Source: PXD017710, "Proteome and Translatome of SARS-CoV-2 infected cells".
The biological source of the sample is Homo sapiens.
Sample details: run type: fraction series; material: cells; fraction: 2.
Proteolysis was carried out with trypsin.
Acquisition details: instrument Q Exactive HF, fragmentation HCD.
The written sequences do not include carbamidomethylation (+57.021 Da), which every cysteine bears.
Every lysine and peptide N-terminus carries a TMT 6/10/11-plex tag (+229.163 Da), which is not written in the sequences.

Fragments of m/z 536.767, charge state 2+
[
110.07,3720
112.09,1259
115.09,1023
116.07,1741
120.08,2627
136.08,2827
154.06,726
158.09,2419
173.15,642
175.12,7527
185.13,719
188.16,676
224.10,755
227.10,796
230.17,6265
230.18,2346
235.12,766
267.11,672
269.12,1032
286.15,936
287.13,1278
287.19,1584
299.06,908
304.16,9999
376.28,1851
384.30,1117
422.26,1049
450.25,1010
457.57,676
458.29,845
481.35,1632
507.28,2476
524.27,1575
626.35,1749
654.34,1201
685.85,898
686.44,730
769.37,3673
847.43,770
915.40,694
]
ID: GYGFDER, 0.99
Modifications: only the fixed ones
Formula: C45[13C]4H70N11[15N]O15
Calculated monoisotopic mass: 1071.5188 Da
Share of listed intensity explained: 64%
Species: Homo sapiens
Measured neutral mass: 1071.519 Da
Order not fixed by the main ion series: none
Fragment annotation:
* 304.16 = y2
* 175.12 = y1
* 230.17 = tag ion
* 769.37 = b5
* 136.08 = imm(Y)
* 120.08 = imm(F)
* 507.28 = b3
* 158.09 = y1-NH3
* 626.35 = a4
* 287.19 = b1
* 287.13 = y2-NH3
* 112.09 = imm(R-NH3)
* 654.34 = b4
* 422.26 = a2
* 450.25 = b2
* 286.15 = y2-H2O